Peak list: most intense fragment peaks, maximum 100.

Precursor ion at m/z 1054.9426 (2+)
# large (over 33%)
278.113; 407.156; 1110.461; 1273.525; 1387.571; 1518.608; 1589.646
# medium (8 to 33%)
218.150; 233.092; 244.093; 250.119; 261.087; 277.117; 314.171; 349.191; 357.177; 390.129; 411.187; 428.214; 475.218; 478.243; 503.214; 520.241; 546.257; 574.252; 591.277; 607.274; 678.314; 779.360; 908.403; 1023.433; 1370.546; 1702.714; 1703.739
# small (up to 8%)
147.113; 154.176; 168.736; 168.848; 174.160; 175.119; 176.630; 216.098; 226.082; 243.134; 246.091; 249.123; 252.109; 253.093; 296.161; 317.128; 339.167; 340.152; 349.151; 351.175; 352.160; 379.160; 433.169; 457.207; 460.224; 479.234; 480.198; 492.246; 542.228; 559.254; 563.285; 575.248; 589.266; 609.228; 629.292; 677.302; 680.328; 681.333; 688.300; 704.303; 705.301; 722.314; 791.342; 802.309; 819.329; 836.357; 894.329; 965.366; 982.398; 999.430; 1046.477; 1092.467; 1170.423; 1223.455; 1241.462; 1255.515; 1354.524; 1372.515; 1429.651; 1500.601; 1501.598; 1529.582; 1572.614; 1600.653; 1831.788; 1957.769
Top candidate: YNELAMNYSDETAEEMAK
Chance of being right: 99%
Elemental formula: C88H133N21O35S2 | Precursor mass error: -0.4 ppm | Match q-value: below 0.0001 | Taxon: Paracoccus denitrificans | Neutral mass: 2107.871 Da | Residues whose order the peaks leave open: Y1-N2
Interpreted peaks:
147.113,y1
216.098,int NE-28
218.150,y2
226.082,int NE-18
243.134,int EL
244.093,int NE
246.091,int MN
250.119,a2
261.087,b2-17
278.113,b2
296.161,int ELA-18
314.171,int ELA
317.128,int AMN
339.167,int NEL-18
349.191,y3
357.177,int NEL
379.160,a3
390.129,b3-17
407.156,b3
428.214,int NELA
460.224,y4-18
492.246,a4
503.214,b4-17
520.241,b4
563.285,a5
574.252,b5-17
589.266,y5-18
591.277,b5
607.274,y5
678.314,y6
704.303,b6-18
722.314,b6
779.360,y7
819.329,b7-17
836.357,b7
908.403,y8
982.398,b8-17
999.430,b8
1023.433,y9
1110.461,y10
1255.515,y11-18
1273.525,y11
1370.546,y12-17
1387.571,y12
1500.601,y13-18
1501.598,y13-18 M+1
1518.608,y13
1572.614,y14-17
1589.646,y14
1702.714,y15

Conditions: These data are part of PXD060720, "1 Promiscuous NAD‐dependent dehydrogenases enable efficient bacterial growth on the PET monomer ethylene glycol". Sample origin: Paracoccus denitrificans SD1. Sample details: material: cells. Digested with trypsin. These are HCD spectra acquired on Orbitrap Exploris 480.